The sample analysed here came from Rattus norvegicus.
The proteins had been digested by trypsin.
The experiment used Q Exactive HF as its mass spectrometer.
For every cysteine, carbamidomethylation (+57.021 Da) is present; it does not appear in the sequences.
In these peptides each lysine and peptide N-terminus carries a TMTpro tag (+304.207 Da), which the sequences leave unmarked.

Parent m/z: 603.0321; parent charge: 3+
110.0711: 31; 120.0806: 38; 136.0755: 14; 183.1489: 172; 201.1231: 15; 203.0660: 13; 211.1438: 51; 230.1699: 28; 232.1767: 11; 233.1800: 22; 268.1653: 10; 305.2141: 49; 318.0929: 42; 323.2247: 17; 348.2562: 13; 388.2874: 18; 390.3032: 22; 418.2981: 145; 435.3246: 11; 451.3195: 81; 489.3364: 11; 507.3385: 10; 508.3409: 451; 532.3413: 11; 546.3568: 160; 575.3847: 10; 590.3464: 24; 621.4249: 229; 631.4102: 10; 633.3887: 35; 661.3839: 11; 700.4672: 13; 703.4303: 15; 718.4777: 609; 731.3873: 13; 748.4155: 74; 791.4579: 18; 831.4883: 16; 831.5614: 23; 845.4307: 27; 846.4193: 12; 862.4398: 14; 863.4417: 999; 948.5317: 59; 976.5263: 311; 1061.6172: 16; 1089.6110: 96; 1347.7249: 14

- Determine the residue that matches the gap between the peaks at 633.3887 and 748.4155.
  The spacing comes out at 115.0268. That corresponds to aspartate (D), residue mass 115.0269.

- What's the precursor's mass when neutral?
  The neutral mass is 1806.074 Da, from (m/z − 1.00728) × 3.

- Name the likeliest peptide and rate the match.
  LQSDDILPLGK
P(correct): 99%

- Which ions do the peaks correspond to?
  b5 at 863.4417, y4 at 718.4777, y2 at 508.3409, b6 at 976.5263, y3 at 621.4249, int LP-CO at 183.1489, b2 at 546.3568, b1 at 418.2981, b7 at 1089.6110, y1 at 451.3195, b4 at 748.4155, a6 at 948.5317, int LP at 211.1438, tag ion at 305.2141, int SDD at 318.0929, b3 at 633.3887, b5-H2O at 845.4307, y5 at 831.5614, a1 at 390.3032, a7 at 1061.6172, y4-H2O at 700.4672, b4-NH3 at 731.3873, int SD at 203.0660, b5-NH3 at 846.4193, int PLG at 268.1653

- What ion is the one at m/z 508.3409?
  At m/z 508.3409: y2, corresponding to the last 2 residues (GK), charge 1+.

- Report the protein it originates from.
  ATP-dependent RNA helicase DHX30 (Dhx30, Q5BJS0), residues 378 to 388.

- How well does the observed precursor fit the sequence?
  The calculated value is m/z 603.0322, and the resulting error is -0.2 ppm.